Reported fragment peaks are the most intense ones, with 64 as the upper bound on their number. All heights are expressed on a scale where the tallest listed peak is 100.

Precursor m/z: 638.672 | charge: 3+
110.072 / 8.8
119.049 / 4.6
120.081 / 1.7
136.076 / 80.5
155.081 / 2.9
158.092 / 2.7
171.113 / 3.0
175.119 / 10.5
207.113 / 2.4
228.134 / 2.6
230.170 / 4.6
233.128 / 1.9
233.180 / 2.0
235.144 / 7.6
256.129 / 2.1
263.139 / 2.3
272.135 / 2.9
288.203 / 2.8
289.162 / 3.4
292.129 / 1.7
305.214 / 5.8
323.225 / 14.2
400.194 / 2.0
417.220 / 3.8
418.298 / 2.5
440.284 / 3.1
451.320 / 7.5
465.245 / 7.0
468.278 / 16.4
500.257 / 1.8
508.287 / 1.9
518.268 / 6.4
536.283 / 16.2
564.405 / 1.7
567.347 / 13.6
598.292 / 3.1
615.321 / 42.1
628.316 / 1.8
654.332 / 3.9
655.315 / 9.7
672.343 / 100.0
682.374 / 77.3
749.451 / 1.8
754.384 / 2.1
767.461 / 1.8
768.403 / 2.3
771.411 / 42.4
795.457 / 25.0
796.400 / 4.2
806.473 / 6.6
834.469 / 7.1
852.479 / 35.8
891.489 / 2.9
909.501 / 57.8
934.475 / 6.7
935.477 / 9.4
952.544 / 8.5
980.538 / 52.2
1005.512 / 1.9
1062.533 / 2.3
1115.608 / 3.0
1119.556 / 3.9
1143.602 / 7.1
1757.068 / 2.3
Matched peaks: 175.119 is y(1), 289.162 is y(2), 417.220 is y(3), 518.268 is y(4), 615.321 is y(5), 672.343 is y(6), 771.411 is y(7), 934.475 is y(8), 1005.512 is y(9), 1062.533 is y(10), 1119.556 is y(11), 468.278 is b(1), 567.347 is b(2), 682.374 is b(3), 795.457 is b(4), 852.479 is b(5), 909.501 is b(6), 980.538 is b(7), 1143.602 is b(8), 158.092 is y(1)-NH3, 272.135 is y(2)-NH3, 400.194 is y(3)-NH3, 500.257 is y(4)-H2O, 598.292 is y(5)-NH3, 654.332 is y(6)-H2O, 655.315 is y(6)-NH3, 754.384 is y(7)-NH3, 834.469 is b(5)-H2O, 891.489 is b(6)-H2O, 440.284 is a(1), 767.461 is a(4), 952.544 is a(7), 1115.608 is a(8), 155.081 is int(GP), 171.113 is int(LG), 228.134 is int(LGG), 235.144 is int(YV-CO), 256.129 is int(GPT), 263.139 is int(YV), 292.129 is int(GAY), 136.076 is imm Y, 305.214 is whole tag
Possible sequences: {"(+304.21)-YVDLGGAYVGPTQNR": "almost certain, 99%"}
Formula: C79[13C]7H133N21[15N]2O26 | Calculated mass: 1912.9968 Da | Intensity explained: 86% | Bonds covered: 14 of 14 | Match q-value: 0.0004 | Source protein: Amine oxidase [flavin-containing] B (LOC103052842, A0A9F2R2R0) | Position in protein: 56-70 | Order not shown by the fragments: none

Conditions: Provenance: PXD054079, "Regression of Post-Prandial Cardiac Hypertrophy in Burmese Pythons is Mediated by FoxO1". The biological material was derived from Python bivittatus. Digestion of the proteins employed trypsin. What were the spectra measured on? Q Exactive HF-X. Fragments with a clear isotope pattern were recalculated as singly charged ions.